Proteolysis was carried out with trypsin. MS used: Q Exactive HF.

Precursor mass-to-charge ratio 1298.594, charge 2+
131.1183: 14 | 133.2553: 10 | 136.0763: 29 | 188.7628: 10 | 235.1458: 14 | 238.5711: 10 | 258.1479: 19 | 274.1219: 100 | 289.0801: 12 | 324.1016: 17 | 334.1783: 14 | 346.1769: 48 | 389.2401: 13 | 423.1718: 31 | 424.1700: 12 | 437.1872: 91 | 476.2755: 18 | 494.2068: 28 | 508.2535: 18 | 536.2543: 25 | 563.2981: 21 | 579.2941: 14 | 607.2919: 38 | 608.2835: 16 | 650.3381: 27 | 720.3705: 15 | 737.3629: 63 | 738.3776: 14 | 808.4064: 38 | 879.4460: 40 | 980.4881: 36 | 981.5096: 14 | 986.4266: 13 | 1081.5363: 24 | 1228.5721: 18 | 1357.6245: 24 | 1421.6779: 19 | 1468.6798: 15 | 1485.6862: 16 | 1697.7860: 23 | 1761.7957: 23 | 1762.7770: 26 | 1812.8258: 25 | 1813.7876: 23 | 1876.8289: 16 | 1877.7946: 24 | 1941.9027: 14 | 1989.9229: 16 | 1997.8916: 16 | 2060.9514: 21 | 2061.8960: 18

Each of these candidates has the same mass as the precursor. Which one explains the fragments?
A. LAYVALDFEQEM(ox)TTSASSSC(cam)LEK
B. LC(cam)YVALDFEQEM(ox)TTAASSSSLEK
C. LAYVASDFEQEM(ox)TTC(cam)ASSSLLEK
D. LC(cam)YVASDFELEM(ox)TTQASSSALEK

Answer: B

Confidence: 99%
Peak labels:
mz,ion
389.2401,y3 +LEK
476.2755,y4 +S
563.2981,y5 +S
650.3381,y6 +S
737.3629,y7 +S
808.4064,y8 +A
879.4460,y9 +A
980.4881,y10 +T
1081.5363,y11 +T
1228.5721,y12 +M(ox)
1357.6245,y13 +E
1485.6862,y14 +Q
1761.7957,y16 +FE
1876.8289,y17 +D
1989.9229,y18 +L
2060.9514,y19 +A
274.1219,b2 +LC(cam)
437.1872,b3 +Y
536.2543,b4 +V
607.2919,b5 +A
720.3705,b6 +L
258.1479,y2-H2O
1421.6779,y14-CH4SO
1697.7860,y16-CH4SO
1812.8258,y17-CH4SO
986.4266,y18-H2O++
579.2941,a5
324.1016,internal C(cam)Y
334.1783,internal YVA
423.1718,internal C(cam)YV
494.2068,internal C(cam)YVA
136.0763,immonium Y